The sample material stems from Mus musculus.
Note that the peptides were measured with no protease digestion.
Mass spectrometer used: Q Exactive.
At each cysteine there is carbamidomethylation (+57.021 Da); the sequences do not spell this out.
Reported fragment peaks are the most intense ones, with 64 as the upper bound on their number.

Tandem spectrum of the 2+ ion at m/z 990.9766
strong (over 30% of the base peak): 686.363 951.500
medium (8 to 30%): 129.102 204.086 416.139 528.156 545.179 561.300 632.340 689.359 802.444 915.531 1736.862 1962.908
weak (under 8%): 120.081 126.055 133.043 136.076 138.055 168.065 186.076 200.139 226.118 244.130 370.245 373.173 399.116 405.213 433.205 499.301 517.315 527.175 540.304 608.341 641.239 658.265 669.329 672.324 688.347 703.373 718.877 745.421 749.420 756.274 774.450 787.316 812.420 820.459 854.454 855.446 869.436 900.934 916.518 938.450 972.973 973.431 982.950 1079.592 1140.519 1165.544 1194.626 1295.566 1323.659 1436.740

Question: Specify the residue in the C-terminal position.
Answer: Serine [S].

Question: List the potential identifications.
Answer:
1) (ac)-SDNGELEDKPPAPPVRMS: fairly confident

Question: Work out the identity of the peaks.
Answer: {"y6": 686.363, "y8": 854.454, "y9": 951.500, "y10": 1079.592, "y10++": 540.304, "y11": 1194.626, "y12": 1323.659, "y13": 1436.740, "y13++": 718.877, "y16": 1736.862, "b4": 416.139, "b5": 545.179, "b6": 658.265, "b7": 787.316, "b12": 1295.566, "b17++": 938.450, "y6-NH3": 669.329, "b4-NH3": 399.116, "b5-H2O": 527.175, "b5-NH3": 528.156, "b6-NH3": 641.239, "internal DK": 244.130, "internal EDK": 373.173}